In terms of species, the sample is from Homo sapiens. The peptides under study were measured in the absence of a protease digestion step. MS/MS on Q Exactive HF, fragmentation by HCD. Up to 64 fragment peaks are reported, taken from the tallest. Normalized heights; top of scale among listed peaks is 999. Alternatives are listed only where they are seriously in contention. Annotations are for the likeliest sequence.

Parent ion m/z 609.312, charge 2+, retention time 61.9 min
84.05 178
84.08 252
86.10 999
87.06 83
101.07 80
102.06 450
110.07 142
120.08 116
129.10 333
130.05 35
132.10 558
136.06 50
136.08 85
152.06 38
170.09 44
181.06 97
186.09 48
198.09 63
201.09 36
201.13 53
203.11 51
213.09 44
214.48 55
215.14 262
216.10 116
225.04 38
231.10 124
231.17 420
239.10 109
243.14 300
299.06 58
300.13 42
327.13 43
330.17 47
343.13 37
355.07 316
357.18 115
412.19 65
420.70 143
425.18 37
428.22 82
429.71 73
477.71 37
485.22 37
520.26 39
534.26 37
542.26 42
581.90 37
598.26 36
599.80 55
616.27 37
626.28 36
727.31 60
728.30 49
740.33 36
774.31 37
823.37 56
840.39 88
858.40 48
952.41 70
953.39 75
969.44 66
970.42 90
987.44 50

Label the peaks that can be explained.
ion	m/z
y1 +L	132.10
y2 +V	231.17
b2 +LE	243.14
b3 +N	357.18
b4 +A	428.22
b5 +N	542.26
b8 +TNT	858.40
b9 +E	987.44
b6-NH3	626.28
b7-NH3	740.33
b8-H2O	840.39
b9-H2O	969.44
b9-NH3	970.42
a2	215.14
internal NA	186.09
internal NT-H2O	198.09
internal TE-CO	203.11
internal TE-H2O	213.09
internal NT	216.10
internal TE	231.10
internal NAN	300.13
internal TEV	330.17
imm. E-H2O	84.05
imm. L/I	86.10
imm. N	87.06
imm. E	102.06

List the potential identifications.
LENANTNTEVL
Certainty: very high